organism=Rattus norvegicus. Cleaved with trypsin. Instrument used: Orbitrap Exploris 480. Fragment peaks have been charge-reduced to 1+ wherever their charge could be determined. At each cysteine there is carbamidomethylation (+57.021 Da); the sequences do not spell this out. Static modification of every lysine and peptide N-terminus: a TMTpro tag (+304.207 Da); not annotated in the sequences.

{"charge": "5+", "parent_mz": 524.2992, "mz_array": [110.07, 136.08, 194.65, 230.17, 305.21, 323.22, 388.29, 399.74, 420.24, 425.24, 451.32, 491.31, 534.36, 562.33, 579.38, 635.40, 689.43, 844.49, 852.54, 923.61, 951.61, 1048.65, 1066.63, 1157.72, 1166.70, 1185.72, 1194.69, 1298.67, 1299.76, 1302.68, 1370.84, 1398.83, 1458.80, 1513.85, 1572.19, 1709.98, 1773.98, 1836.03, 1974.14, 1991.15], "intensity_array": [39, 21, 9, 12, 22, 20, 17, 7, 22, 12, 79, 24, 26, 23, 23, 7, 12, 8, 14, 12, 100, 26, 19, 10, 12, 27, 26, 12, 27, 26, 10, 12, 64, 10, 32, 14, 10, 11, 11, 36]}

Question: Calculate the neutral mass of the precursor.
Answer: Taking the proton mass 1.00728 off the m/z and then multiplying by 5 gives 2616.460 Da.

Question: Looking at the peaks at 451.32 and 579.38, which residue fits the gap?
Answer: A gap of 128.06 fits glutamine (Q), residue mass 128.06.

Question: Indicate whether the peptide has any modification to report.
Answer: Yes. To report: oxidation on M8.

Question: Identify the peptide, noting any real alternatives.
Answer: DVKPHNVM[Oxidation]IDHQQK, probability 98%

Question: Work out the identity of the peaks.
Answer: 110.07 [immonium H], 305.21 [intact tag], 420.24 [b1], 451.32 [y1], 491.31 [a2], 579.38 [y2], 689.43 [y3-18], 844.49 [y4], 923.61 [a3], 951.61 [b3], 1048.65 [b4], 1157.72 [a5], 1185.72 [b5], 1299.76 [b6], 1370.84 [a7], 1398.83 [b7], 1709.98 [b10-64], 1773.98 [b10]